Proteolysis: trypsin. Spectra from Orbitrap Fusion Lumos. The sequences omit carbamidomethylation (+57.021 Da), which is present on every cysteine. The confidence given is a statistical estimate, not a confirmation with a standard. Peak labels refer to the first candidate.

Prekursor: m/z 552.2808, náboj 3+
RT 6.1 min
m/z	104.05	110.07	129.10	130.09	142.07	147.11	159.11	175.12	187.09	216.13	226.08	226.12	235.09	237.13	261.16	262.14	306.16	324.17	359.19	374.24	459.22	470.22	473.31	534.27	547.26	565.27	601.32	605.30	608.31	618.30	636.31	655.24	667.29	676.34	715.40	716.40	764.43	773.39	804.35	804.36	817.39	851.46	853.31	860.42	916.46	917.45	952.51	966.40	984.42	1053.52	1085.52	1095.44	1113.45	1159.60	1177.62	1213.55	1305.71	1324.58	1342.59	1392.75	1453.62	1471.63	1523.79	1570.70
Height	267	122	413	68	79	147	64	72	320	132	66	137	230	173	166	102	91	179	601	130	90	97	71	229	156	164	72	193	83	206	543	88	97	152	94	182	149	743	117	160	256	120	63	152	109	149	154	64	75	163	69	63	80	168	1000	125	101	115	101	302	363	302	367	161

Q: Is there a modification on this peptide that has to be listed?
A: No, none.

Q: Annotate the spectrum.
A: immonium M (104.05), y1-H2O (129.10), y1-NH3 (130.09), y1 (147.11), a2 (235.09), y2 (261.16), y3 (374.24), y4 (473.31), y7 (764.43), y8 (851.46), y9 (952.51), y11-H2O (1159.60), y11 (1177.62), y12 (1305.71), y13 (1392.75), y14 (1523.79)

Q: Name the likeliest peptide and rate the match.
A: {"MMSKPQTSGAYVLNK": "very high, 99%"}

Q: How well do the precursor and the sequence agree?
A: Theoretical m/z 552.2812; mass error -0.8 ppm.

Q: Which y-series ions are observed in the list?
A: y1, y2, y3, y4, y7, y8, y9, y11, y12, y13 and y14.